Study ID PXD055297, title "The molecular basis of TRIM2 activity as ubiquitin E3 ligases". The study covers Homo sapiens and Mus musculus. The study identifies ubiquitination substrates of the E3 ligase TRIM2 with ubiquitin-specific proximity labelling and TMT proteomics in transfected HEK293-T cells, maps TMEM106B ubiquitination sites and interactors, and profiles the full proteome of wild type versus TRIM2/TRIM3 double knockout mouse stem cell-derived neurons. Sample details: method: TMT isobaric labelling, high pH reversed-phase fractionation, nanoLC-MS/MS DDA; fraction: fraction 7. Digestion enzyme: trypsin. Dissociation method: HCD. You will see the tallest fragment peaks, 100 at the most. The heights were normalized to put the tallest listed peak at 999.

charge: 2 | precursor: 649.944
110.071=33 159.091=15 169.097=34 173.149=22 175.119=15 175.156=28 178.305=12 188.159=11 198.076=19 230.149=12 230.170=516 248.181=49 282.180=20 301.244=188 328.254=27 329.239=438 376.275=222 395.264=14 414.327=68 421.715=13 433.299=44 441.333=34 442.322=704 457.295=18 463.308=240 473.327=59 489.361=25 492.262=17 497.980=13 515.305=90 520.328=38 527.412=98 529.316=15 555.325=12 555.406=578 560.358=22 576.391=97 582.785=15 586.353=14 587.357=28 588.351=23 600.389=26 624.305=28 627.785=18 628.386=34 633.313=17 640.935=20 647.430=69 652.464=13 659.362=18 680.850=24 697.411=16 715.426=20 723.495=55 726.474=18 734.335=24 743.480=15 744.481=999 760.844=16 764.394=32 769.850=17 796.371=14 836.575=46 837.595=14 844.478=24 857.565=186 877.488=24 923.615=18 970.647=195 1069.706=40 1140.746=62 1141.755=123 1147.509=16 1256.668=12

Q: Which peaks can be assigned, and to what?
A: [(744.481, "y5"), (442.322, "b2"), (555.406, "b3"), (230.170, "cleaved tag"), (329.239, "b1"), (463.308, "y2"), (376.275, "y1"), (970.647, "y7"), (301.244, "a1"), (857.565, "y6"), (527.412, "a3"), (576.391, "y3"), (647.430, "y4"), (414.327, "a2"), (723.495, "b5"), (836.575, "b6"), (169.097, "internal PA"), (640.935, "precursor-H2O++"), (282.180, "internal LPA"), (923.615, "b7"), (726.474, "y5-H2O"), (395.264, "internal LLPA"), (652.464, "b4")]

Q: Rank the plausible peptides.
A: [TMT6plex]-VLLPAISK[TMT6plex], high

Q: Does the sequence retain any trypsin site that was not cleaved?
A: Zero missed sites.

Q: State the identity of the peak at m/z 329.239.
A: The peak at m/z 329.239 is assigned to b1, which represents the first residue (V), charge 1+.

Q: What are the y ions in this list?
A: y1, y2, y3, y4, y5, y6 and y7.